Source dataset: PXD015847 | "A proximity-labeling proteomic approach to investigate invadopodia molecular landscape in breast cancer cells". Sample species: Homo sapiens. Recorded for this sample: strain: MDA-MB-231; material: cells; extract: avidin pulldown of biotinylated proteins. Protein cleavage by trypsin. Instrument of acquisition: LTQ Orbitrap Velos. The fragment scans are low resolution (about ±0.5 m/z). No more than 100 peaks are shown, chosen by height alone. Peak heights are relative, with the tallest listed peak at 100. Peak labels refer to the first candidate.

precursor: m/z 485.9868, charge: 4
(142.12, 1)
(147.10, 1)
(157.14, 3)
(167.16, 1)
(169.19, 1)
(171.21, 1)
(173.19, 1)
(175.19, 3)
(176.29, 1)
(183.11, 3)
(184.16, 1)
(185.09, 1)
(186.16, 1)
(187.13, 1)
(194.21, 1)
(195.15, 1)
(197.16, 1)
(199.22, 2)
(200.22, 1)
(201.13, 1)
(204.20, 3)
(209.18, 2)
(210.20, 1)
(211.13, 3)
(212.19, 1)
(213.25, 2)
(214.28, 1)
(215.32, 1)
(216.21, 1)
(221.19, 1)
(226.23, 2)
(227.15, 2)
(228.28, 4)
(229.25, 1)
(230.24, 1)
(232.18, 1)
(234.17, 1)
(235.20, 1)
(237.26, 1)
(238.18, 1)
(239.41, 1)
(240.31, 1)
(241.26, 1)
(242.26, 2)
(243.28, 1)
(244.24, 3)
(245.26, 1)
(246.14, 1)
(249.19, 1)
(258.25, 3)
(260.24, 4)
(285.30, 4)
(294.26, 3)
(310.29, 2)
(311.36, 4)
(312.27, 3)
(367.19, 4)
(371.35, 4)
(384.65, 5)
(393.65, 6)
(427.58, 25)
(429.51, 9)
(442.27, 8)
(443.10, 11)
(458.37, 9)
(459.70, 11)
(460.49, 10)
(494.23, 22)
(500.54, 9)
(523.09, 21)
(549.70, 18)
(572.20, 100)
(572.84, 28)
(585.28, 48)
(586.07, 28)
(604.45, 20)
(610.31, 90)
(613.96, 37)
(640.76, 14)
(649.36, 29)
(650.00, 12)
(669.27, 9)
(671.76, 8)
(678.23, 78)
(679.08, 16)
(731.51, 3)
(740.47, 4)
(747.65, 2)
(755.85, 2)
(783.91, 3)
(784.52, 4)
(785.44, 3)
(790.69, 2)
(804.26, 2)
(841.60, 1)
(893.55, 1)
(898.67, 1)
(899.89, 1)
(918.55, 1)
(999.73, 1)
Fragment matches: 175.19 -> y_1; 640.76 -> y_14(2+); 371.35 -> b_5; 367.19 -> b_9(2+); 459.70 -> b_12(2+); 572.20 -> b_14(2+); 678.23 -> b_16(2+); 669.27 -> y_15(2+) or b_16-H2O(2+)
Suggested sequence: (+57.02)-GAGAGHPGAGGAQPPDSPAGVR
Confidence: doubtful, 25%
Other candidates: AEVHSLM(+15.99)GGGVSEGRSHSK - doubtful, 10%; GAGAGH(+57.02)PGAGGAQPPDSPAGVR - doubtful, 5%
Measured neutral mass: 1939.918 Da